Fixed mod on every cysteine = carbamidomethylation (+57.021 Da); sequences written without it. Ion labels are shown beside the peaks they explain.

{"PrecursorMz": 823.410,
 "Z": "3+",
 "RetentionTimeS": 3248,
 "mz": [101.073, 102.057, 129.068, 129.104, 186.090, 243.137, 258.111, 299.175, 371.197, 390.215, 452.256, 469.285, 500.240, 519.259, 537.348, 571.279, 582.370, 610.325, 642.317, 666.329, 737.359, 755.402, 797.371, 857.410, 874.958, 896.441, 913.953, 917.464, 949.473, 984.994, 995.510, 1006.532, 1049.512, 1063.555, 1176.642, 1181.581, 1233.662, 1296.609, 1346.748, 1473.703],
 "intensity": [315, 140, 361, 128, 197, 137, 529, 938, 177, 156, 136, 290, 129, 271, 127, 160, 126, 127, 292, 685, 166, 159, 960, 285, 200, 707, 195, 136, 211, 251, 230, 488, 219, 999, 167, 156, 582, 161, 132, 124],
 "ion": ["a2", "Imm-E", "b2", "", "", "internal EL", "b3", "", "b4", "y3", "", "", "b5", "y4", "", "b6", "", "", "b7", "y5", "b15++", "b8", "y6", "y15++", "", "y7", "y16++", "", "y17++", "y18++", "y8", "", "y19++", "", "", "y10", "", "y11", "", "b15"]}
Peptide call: GAELEAAIAAM(+15.99)KDGEVVMFENTR [near certain, 99%]
PTMs: oxidation on M11 | Explained intensity: 60% | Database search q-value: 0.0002 | Taxon: Carnobacterium maltaromaticum | Stretches of unproven order: G1-A2, A9-K12, G14-E15, N21-R23

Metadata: Recorded for this sample: material: bacterial cells; medium: meat simulation medium; time: exponential growth phase. The digesting enzyme was trypsin. Run on Q Exactive HF-X, fragmented with HCD.